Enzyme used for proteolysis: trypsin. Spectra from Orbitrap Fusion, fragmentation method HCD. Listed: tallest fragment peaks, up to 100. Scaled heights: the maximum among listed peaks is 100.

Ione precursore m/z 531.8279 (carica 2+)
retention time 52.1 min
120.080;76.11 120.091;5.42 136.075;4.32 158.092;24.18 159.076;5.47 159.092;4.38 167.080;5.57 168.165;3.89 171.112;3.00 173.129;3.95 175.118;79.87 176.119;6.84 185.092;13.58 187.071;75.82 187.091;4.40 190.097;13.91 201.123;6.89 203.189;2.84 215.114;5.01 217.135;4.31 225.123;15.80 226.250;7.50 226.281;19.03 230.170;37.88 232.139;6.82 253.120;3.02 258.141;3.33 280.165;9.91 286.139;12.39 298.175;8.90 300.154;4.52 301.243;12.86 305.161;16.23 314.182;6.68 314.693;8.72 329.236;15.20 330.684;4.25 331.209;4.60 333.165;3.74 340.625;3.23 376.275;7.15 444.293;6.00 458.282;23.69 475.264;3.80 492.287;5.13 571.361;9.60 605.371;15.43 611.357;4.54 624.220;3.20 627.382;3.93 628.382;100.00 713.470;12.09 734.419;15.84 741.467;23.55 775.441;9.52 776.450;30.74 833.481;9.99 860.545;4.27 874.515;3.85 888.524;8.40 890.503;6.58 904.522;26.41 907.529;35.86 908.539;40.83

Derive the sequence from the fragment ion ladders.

Since the precursor at m/z 531.8279 has charge 2+, its neutral mass is 1061.641 Da.

y ions in order from the C-terminus, measured from water plus a proton (19.018):
y1 175.118: +156.100 = R
y 492.287: +317.169 = a gap, left open
y 605.371: +113.084 = L/I
y 734.419: +129.048 = E
Going from the last y ion to the whole peptide (MH+): 328.23 = V with the terminal +229.16

The b series is read from the N-terminus and starts from a proton (1.007):
b1 329.236: +328.229 = V with the terminal +229.16
b2 458.282: +129.046 = E
b3 571.361: +113.079 = L/I
b4 628.382: +57.021 = G
b5 741.467: +113.085 = L/I
b6 888.524: +147.057 = F
Remaining mass between the last b ion and MH+ - H2O: 156.11 = R

With a calculated mass of 1061.644 Da, [+229.1629]-VELGLFR is the matched peptide. Note that the steps do not separate L from I.

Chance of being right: 98%
Interpreted peaks: imm F = 120.080 | y1-NH3 = 158.092 | int. LG = 171.112 | y1 = 175.118 | y1 isotope = 176.119 | cleaved tag = 230.170 | int. ELG = 300.154 | a1 = 301.243 | y2-NH3 = 305.161 | b1 = 329.236 | b2 = 458.282 | y4-NH3 = 475.264 | y4 = 492.287 | b3 = 571.361 | y5 = 605.371 | b4 = 628.382 | a5 = 713.470 | y6 = 734.419 | b5 = 741.467 | b6 = 888.524